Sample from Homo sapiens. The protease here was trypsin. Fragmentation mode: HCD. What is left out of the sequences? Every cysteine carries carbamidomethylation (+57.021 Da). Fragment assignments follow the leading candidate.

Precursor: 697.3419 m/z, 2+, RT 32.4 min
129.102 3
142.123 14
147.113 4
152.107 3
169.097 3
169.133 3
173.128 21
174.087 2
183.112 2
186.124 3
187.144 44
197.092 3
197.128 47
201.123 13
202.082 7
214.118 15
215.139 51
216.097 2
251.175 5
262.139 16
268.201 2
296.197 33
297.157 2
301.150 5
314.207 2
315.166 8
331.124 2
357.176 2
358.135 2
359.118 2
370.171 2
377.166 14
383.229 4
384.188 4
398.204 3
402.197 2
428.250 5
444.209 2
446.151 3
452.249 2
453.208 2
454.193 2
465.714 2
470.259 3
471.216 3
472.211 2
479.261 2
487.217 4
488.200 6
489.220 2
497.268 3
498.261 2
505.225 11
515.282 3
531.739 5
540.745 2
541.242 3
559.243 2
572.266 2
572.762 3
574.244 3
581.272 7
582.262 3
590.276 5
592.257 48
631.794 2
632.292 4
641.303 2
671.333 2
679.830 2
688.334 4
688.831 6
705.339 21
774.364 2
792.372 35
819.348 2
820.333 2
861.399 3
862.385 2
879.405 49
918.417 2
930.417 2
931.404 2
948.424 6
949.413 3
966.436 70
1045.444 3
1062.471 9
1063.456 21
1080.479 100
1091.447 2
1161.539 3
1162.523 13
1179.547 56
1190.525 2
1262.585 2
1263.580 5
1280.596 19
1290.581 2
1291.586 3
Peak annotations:
147.11 y_1 +K
262.14 y_2 +D
377.17 y_3 +D
505.23 y_4 +Q
592.26 y_5 +S
705.34 y_6 +L
792.37 y_7 +S
879.41 y_8 +S
966.44 y_9 +S
1080.48 y_10 +N
540.75 y_10++
1179.55 y_11 +V
590.28 y_11++
1280.60 y_12 +T
215.14 b_2 +IT
314.21 b_3 +V
428.25 b_4 +N
515.28 b_5 +S
129.10 y_1-H2O
487.22 y_4-H2O
488.20 y_4-NH3
574.24 y_5-H2O
774.36 y_7-H2O
861.40 y_8-H2O
862.39 y_8-NH3
948.42 y_9-H2O
949.41 y_9-NH3
1062.47 y_10-H2O
1063.46 y_10-NH3
531.74 y_10-H2O++
1161.54 y_11-H2O
1162.52 y_11-NH3
581.27 y_11-H2O++
1262.59 y_12-H2O
631.79 y_12-H2O++
632.29 y_12-NH3++
197.13 b_2-H2O
296.20 b_3-H2O
497.27 b_5-H2O
671.33 b_7-H2O
187.14 a_2
688.33 precursor-H2O++
688.83 precursor-NH3++
173.13 internal TV-CO
174.09 internal NS-CO
183.11 internal TV-H2O
186.12 internal VN-CO
201.12 internal TV
202.08 internal NS
214.12 internal VN
216.10 internal SQ
297.16 internal TVN-H2O
301.15 internal VNS
315.17 internal TVN
331.12 internal SQD
359.12 internal QDD
402.20 internal TVNS
444.21 internal LSQD
446.15 internal SQDD
541.24 y_10++ 13C
Leading candidate: ITVNSSSLSQDDK
P(correct): 0.99
Modifications: none
Chemical formula: C56H96N16O25
Theoretical neutral mass: 1392.6733 Da
Share of listed intensity explained: 88%
Source protein: Centrosomal protein of 162 kDa (CEP162, Q5TB80)
Residues the ladder does not order: none